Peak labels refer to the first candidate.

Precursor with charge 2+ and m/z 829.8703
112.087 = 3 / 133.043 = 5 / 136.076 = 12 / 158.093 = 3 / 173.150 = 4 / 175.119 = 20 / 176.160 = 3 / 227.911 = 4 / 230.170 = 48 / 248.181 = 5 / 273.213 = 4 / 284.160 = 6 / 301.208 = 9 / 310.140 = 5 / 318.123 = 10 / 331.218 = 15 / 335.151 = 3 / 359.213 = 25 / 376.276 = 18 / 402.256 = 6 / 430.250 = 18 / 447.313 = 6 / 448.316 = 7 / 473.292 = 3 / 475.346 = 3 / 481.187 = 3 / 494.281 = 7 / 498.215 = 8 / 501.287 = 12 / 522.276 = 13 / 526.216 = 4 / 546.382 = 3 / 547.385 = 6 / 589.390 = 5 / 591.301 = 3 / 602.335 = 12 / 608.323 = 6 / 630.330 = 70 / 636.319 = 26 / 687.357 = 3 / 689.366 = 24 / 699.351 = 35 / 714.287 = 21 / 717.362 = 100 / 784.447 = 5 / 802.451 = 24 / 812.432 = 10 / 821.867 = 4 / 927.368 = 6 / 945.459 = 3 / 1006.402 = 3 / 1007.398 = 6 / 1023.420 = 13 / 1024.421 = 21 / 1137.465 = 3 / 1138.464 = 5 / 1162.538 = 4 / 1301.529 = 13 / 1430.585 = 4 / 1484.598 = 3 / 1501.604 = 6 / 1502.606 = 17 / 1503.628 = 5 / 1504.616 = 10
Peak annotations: 112.087 = Imm-R-NH3; 133.043 = Imm-C(cam); 136.076 = Imm-Y; 158.093 = y1-NH3; 175.119 = y1; 230.170 = whole tag; 310.140 = internal PPD; 318.123 = y2-NH3; 331.218 = a1; 335.151 = y2; 359.213 = b1; 481.187 = y3-NH3; 494.281 = a2; 498.215 = y3; 522.276 = b2; 526.216 = internal PPDSE; 608.323 = a3; 636.319 = b3; 714.287 = y5; 945.459 = b6; 1006.402 = y8-NH3; 1023.420 = y8; 1137.465 = y9
Ranking: {"(tmt)-EYNPPDSEYC(cam)R": 0.99}
Elemental formula: C68[13C]4H104N17[15N]O25S
Theoretical neutral mass: 1657.7245 Da
Precursor mass error: +0.9 ppm
Cleavages seen: 7 of 10
Protein match: Histone acetyltransferase KAT2A (KAT2A, Q92830)
Species: Homo sapiens
Neutral mass: 1657.726 Da
Residues the ladder does not order: P4-D6, S7-E8

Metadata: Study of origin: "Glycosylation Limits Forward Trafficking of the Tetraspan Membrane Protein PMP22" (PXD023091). In terms of species, the sample is from Homo sapiens. Experimental condition: strain: HEK293; material: cell lysate; treatment: anti-myc co-immunoprecipitation (PMP22 bait); extract: anti-myc immunoprecipitate; method: TMT 6-plex, MudPIT LC-MS/MS. enzyme=trypsin. MS/MS fragmentation: HCD.